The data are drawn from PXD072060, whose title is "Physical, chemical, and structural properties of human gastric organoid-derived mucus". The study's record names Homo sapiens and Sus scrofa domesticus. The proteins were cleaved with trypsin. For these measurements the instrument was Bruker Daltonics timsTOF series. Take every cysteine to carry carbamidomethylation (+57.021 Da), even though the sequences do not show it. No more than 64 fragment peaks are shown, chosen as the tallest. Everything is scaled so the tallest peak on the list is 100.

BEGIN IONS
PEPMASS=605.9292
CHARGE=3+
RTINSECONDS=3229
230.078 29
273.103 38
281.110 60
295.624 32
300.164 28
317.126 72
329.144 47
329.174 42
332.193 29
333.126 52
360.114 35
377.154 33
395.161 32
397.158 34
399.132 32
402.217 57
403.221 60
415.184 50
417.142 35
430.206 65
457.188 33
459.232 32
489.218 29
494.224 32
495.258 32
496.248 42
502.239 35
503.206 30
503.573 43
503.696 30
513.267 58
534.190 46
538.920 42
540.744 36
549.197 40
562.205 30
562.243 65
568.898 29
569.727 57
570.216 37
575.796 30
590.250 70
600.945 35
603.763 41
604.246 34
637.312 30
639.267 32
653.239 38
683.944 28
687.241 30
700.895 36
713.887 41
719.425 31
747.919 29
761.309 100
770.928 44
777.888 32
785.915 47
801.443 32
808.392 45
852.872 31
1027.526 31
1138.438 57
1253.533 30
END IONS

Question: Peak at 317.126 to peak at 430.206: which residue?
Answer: The difference is 113.080, which corresponds to leucine or isoleucine (L/I), residue mass 113.084.

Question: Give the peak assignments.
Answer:
ion	m/z
y2	281.110
y3	395.161
y4	494.224
b3	317.126
b4	430.206
b5	590.250
b7	761.309
b10	1138.438
a4	402.217

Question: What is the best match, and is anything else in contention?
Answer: VCGLCGNFDDIAVNDF (99%)

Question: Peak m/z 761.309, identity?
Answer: The ion b7 accounts for m/z 761.309: the first 7 residues (VCGLCGN), charge 1+.

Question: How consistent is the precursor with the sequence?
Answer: The error is +3.0 ppm relative to the theoretical m/z of 605.9274.

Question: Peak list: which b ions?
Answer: b3, b4, b5, b7 and b10.